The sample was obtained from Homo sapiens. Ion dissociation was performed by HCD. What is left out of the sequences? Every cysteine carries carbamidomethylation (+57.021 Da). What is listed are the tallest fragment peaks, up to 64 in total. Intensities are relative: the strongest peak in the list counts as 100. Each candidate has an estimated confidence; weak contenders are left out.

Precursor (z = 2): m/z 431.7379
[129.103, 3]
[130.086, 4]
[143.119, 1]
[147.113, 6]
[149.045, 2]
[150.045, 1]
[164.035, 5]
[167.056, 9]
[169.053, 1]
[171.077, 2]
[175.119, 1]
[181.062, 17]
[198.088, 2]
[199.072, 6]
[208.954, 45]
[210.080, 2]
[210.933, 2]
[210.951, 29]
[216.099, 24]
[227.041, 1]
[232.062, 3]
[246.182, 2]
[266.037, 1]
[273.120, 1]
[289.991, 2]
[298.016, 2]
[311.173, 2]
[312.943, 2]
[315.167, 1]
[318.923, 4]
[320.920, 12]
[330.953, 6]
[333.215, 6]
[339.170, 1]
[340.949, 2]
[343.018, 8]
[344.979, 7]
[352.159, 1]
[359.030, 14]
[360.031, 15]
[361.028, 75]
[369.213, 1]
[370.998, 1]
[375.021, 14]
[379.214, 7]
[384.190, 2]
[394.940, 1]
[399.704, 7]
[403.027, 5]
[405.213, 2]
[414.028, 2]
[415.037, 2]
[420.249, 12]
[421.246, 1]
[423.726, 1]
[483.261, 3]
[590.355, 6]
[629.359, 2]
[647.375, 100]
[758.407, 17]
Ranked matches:
1) SQGGISSVK	very strong
Theoretical neutral mass: 861.4556 Da; Mass error: +6.5 ppm; Intensity explained: 39%; Bond coverage: 6 of 8; Protein match: Protein-glutamine gamma-glutamyltransferase E (TGM3, Q08188); Protein positions: 119-127
Fragment matches: 147.113 y1, 246.182 y2, 333.215 y3, 420.249 y4, 590.355 y6, 647.375 y7, 216.099 b2, 273.120 b3, 129.103 y1-18, 130.086 y1-17, 629.359 y7-18, 758.407 y8-17, 379.214 y8-18(2+), 198.088 b2-18, 199.072 b2-17, 315.167 internal-GGIS